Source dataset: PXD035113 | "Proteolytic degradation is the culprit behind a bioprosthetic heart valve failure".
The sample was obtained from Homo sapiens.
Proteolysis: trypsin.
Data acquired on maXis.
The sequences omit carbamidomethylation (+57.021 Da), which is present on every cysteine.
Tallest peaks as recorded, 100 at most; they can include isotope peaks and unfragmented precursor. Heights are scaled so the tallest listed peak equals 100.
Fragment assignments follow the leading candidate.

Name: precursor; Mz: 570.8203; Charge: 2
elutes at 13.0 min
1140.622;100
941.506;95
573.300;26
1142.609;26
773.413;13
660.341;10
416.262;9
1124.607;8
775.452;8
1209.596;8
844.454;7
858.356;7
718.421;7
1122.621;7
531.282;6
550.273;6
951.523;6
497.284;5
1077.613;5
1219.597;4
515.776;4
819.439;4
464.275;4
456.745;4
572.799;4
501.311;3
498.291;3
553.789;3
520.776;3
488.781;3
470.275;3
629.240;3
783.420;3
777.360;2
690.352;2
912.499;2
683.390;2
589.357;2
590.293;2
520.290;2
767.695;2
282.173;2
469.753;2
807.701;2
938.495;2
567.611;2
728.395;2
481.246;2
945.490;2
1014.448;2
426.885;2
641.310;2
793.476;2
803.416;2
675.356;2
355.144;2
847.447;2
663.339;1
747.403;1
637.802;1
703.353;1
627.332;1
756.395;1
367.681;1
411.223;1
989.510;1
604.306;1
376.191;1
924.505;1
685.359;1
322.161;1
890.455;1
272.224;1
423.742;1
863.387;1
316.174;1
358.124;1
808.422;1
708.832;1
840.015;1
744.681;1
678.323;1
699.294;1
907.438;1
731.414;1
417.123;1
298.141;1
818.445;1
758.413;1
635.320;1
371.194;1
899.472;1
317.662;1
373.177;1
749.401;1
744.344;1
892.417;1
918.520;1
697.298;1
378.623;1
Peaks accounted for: 416.262 y3 +LRQ, 531.282 y4 +D, 660.341 y5 +E, 773.413 y6 +L, 844.454 y7 +A, 941.506 y8 +P, 322.161 y5-NH3 2+, 756.395 y6-NH3, 411.223 b8-NH3 2+, 488.781 b9-H2O 2+
Top hit: AKPALEDLRQ
Estimated probability: 0.99
Other candidates: -
Elemental formula: C49H85N15O16 | Calculated monoisotopic mass: 1139.6299 Da | Mass error: -3.4 ppm | Intensity explained: 29% | Bond coverage: 6 of 9 | Observed mass: 1139.626 Da | Termini: one end was not made by the enzyme | Residues the ladder does not order: A1-K2, L8-Q10